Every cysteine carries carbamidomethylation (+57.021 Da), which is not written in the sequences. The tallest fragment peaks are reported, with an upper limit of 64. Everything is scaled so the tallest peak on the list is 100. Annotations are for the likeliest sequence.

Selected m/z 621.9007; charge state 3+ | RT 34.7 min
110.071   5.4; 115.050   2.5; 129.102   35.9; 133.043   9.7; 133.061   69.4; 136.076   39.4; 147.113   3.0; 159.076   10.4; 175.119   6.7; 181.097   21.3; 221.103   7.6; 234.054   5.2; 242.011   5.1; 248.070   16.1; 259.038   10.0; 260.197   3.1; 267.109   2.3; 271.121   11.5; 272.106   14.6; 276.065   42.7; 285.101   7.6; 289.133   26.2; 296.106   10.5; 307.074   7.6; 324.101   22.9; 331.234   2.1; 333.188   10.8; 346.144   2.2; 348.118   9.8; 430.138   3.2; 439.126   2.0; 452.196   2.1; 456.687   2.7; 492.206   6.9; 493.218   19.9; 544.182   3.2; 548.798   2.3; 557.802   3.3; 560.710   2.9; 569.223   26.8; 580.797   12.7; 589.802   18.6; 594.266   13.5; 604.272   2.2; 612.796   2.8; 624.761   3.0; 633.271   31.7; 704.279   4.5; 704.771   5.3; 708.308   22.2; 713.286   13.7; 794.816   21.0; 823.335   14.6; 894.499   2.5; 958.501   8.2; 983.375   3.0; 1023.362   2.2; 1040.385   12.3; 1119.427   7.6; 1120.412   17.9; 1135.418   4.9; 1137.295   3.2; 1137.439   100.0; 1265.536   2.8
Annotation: y(1) (175.119), y(3) (333.188), y(4) (493.218), y(5) (594.266), y(6) (708.308), y(7) (823.335), y(8) (983.375), y(9) (1040.385), y(10) (1137.439), y(10)++ (569.223), y(11) (1265.536), y(11)++ (633.271), y(12)++ (713.286), y(13)++ (794.816), b(2) (276.065), b(3) (439.126), y(6)-NH3++ (346.144), y(10)-H2O (1119.427), y(10)-NH3 (1120.412), y(10)-NH3++ (560.710), y(11)-NH3++ (624.761), y(12)-H2O++ (704.279), y(12)-NH3++ (704.771), a(2) (248.070), internal GT (159.076), internal CK (289.133), internal CY-CO (296.106), internal CY (324.101), internal PGCD (430.138), internal YCK (452.196), internal PGCDN (544.182), Imm-C(cam) (133.043), Imm-Y (136.076)
Likeliest peptide: DCYCKPGCDNTCGTR [confident]
Modified residues: only the fixed ones; Calculated monoisotopic mass: 1862.6804 Da; Cleavages seen: 12 of 14; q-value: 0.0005; Stretches of unproven order: D1-C2, G13-T14

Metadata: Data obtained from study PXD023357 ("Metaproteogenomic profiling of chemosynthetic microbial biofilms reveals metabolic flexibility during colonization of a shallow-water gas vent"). The sample: organism: microbial mat metagenome (Epsilon- and Gammaproteobacteria); material: filamentous microbial biofilm; setting: shallow-water marine gas vent, about 3 m depth; extract: total protein, Laemmli buffer and urea, in-gel trypsin digest; method: label-free nanoLC-MS/MS, C18, Q Exactive HF, data-dependent acquisition. The digesting enzyme was trypsin.